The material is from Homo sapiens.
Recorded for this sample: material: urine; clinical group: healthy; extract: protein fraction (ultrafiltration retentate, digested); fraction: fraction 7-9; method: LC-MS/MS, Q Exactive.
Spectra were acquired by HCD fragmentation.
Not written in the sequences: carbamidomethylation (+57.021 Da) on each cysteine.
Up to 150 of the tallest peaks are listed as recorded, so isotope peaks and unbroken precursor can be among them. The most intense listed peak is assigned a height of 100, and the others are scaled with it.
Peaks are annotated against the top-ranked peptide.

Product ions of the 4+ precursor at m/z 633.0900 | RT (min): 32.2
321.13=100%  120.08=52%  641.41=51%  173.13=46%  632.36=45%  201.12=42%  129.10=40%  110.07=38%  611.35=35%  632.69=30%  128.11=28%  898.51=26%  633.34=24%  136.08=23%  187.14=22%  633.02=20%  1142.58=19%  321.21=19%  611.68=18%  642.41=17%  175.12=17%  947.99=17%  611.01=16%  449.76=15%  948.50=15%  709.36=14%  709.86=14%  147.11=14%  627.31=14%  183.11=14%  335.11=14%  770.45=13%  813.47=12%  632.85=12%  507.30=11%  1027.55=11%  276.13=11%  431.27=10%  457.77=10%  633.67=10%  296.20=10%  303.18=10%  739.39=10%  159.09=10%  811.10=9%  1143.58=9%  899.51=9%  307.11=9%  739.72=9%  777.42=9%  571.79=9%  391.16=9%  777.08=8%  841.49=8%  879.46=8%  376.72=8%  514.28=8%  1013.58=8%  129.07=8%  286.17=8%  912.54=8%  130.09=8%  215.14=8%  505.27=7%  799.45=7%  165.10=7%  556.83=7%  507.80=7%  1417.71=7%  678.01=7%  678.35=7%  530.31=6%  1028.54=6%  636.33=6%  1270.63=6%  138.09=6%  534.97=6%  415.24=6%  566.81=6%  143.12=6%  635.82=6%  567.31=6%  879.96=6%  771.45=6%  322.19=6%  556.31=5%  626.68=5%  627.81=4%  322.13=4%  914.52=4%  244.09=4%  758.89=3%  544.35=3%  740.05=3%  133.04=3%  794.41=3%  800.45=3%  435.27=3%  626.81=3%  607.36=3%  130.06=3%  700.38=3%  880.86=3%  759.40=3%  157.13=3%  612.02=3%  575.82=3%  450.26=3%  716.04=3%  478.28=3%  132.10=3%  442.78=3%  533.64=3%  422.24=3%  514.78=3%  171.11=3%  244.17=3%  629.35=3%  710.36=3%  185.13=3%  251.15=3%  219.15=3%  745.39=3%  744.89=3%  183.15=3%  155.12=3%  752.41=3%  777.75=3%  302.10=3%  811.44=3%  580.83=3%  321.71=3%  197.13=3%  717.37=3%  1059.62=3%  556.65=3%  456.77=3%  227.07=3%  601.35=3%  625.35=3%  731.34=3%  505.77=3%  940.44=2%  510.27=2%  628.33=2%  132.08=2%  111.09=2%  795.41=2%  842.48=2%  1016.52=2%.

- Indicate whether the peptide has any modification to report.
  None to report.

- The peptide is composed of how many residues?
  23 amino acid residues.

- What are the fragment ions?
  120.08: F immonium
641.41: y5
173.13: a2
201.12: b2
110.07: H immonium
898.51: y8
187.14: TI-CO internal
1142.58: y10
321.21: y5++
642.41: y5 isotope
175.12: y1
947.99: y17++
449.76: y8++
948.50: y17++ isotope
709.36: y12++
709.86: y12++ isotope
627.31: y11-NH3++
183.11: b2-H2O
770.45: y6
507.30: b10++
1027.55: y9
276.13: FQ internal
431.27: y3
296.20: b3-H2O
303.18: y2
739.39: y20+++
1143.58: y10 isotope
899.51: y8 isotope
739.72: y20+++ isotope
777.42: y21+++ isotope
571.79: y10++
391.16: FQD internal
777.08: y21+++
841.49: y7
879.46: y16++
376.72: y6-H2O++
514.28: y9++
1013.58: b10
129.07: GA internal
286.17: TIA internal
215.14: TI internal
505.27: y9-H2O++
556.83: b11++
507.80: b10++ isotope
1417.71: y12
678.01: y18+++
678.35: y18+++ isotope
636.33: y11++ isotope
1270.63: y11
415.24: b8++
143.12: GL-CO internal
635.82: y11++
879.96: y16++ isotope
322.19: ALH internal
627.81: y11-NH3++ isotope
244.09: QD internal
758.89: y13++
544.35: y4
740.05: y20+++ 2nd isotope
794.41: y14++
435.27: IALH internal
626.81: y11-H2O++
157.13: IA-CO internal
450.26: y8++ isotope
514.78: y9++ isotope
171.11: GL internal
710.36: y12++ 2nd isotope
185.13: IA internal
251.15: LH internal
777.75: y21+++ 2nd isotope
302.10: DEG internal
321.71: y5++ isotope
197.13: TI-H2O internal
505.77: y9-H2O++ isotope
1016.52: y18++

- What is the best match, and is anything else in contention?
  VTIALHHGLAVFQDEGAEPLKQR, probability 0.90